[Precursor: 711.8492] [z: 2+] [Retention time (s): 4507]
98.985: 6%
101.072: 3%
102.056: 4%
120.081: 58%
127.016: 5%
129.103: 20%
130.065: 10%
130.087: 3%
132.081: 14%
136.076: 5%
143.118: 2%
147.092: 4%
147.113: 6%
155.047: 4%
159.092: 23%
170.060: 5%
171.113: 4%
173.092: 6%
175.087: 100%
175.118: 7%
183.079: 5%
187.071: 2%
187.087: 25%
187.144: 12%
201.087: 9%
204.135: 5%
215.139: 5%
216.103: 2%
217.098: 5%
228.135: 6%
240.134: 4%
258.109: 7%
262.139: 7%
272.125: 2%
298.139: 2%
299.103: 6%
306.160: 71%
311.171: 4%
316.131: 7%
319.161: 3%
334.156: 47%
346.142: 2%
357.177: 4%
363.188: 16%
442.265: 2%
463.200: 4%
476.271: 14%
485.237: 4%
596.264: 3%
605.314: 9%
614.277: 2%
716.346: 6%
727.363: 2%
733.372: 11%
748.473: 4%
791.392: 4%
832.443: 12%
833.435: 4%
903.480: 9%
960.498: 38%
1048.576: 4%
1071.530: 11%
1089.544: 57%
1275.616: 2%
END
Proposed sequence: FWEGAVQELTDK
P(correct): 0.99
Elemental formula: C65H95N15O21 | Calculated monoisotopic mass: 1421.6827 Da | Precursor error: +0.8 ppm | Bond coverage: 11 of 11 | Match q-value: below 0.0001 | Observed mass: 1421.684 Da | Order taken from the database: none
Interpreted peaks: 101.072 Q immonium, 102.056 E immonium, 120.081 F immonium, 129.103 y1-H2O, 130.087 y1-NH3, 143.118 AV-CO internal, 147.113 y1, 159.092 W immonium, 171.113 AV internal, 187.071 EG internal, 187.144 LT-CO internal, 215.139 LT internal, 228.135 VQ internal, 258.109 QE internal, 262.139 y2, 306.160 a2, 316.131 WE internal, 334.156 b2, 357.177 VQE internal, 363.188 y3, 463.200 b3, 476.271 y4, 605.314 y5, 716.346 y6-NH3, 733.372 y6, 832.443 y7, 903.480 y8, 960.498 y9, 1071.530 y10-H2O, 1089.544 y10, 1275.616 y11

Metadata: The sample material stems from Paracoccus denitrificans PD1222. Sample conditions: strain: PD1222; material: cells; time: mid-exponential phase; extract: SDS lysate, tryptic peptides (SP3). Protein digestion was performed with trypsin. These spectra were measured on Q Exactive.